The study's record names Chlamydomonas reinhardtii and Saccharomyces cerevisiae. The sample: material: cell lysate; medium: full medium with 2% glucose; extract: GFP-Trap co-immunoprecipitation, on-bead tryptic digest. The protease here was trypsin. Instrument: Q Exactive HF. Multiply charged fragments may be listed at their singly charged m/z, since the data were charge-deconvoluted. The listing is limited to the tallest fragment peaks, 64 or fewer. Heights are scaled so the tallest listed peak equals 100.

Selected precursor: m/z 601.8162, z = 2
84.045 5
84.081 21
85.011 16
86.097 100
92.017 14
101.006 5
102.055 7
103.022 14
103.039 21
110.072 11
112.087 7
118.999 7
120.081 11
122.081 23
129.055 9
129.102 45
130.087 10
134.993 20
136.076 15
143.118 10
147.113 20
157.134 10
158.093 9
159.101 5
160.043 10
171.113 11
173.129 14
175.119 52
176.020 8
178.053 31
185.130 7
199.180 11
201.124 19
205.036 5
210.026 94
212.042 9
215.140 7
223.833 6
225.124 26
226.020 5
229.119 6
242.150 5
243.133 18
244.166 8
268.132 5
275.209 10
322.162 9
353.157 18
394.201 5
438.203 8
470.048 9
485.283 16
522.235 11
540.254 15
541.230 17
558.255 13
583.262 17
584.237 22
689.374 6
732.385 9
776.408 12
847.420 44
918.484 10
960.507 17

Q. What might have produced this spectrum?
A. [Acetyl]-SIIDDENVKK (99%)

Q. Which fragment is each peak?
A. 84.05 is Imm-E-H2O; 84.08 is Imm-K-NH3; 86.10 is Imm-L/I; 102.06 is a1; 129.10 is y1-H2O; 130.09 is y1-NH3; 147.11 is y1; 215.14 is a2; 225.12 is b2-H2O; 243.13 is b2; 275.21 is y2; 732.39 is y6; 847.42 is y7; 960.51 is y8

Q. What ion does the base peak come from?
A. m/z 86.097 corresponds to Imm-L/I, i.e. the immonium ion of leucine or isoleucine.

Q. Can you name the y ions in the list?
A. y1, y2, y6, y7 and y8.

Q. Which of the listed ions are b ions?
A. b2.